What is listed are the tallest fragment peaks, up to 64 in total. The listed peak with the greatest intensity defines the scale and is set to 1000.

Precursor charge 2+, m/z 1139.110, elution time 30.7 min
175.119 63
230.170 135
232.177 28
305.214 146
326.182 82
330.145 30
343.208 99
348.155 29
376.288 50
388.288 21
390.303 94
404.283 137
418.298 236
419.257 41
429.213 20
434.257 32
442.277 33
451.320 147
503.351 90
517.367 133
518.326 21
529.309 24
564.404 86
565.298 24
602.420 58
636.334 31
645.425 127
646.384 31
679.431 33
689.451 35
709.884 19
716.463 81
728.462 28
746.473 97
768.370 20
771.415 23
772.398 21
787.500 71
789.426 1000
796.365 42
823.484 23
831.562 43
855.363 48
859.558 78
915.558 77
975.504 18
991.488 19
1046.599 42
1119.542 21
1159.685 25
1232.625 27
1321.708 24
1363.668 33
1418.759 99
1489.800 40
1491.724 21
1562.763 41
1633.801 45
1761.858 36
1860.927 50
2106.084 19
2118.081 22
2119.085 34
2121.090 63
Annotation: 451.32 is y1; 564.40 is y2; 679.43 is y3; 823.48 is y5; 518.33 is y7^2; 434.26 is b1; 565.30 is b2; 636.33 is b3; 796.37 is b4; 768.37 is a4; 305.21 is whole tag
Match: (tmtpro)-EMAC(cam)PYSVLVSGDIK(tmtpro) (confidence 90%)
Modified residues: a TMTpro tag on the N-terminus, carbamidomethylation on C4 and a TMTpro tag on K15
Theoretical neutral mass: 2276.2042 Da
Intensity explained: 14%
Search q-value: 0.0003
Organism: Mus musculus
Precursor neutral mass: 2276.205 Da

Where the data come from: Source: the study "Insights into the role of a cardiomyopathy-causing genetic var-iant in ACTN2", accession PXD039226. organism=Mus musculus. E15.5 ventricular samples prepared and TMTpro 16-plex labelled with the EasyPep mini MS sample prep kit; LC-MS/MS on a Q Exactive HF; Proteome Discoverer 2.2 search against UniProt at 5% FDR. The sample: strain: C57BL/6J; material: embryonic heart ventricle; time: embryonic day 15.5; multiplexed genotypes: wild type and homozygous Actn2 p.Met228Thr (6 each). Enzymatic digestion was performed using trypsin. Source instrument: Q Exactive HF.